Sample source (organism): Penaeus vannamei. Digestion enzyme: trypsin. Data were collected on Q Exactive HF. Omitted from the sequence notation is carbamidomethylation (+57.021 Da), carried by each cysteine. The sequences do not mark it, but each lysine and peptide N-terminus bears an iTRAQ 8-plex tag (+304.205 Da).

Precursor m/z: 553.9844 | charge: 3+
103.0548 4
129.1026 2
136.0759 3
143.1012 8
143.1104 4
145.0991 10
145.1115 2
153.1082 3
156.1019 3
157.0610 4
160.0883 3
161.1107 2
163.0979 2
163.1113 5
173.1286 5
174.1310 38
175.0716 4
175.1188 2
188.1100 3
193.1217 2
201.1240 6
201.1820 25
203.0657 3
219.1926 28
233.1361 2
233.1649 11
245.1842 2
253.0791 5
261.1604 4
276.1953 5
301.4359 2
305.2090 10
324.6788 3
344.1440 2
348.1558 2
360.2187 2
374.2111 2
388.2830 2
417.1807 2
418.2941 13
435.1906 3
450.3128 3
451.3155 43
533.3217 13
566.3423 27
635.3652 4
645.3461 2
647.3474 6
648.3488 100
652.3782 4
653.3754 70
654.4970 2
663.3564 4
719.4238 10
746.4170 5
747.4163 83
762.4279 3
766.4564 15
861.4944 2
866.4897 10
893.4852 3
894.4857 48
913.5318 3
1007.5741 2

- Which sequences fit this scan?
  LDDVFLSDK (firm, 99%)

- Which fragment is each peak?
  173.1286 internal LS-CO
175.0716 internal SD-CO
201.1240 internal LS
203.0657 internal SD
233.1649 internal FL-CO
261.1604 internal FL
305.2090 cleaved tag
418.2941 b1
451.3155 y1
533.3217 b2
566.3423 y2
635.3652 y3-H2O
648.3488 b3
653.3754 y3
719.4238 a4
747.4163 b4
766.4564 y4
866.4897 a5
894.4857 b5
913.5318 y5
1007.5741 b6

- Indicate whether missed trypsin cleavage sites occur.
  Zero.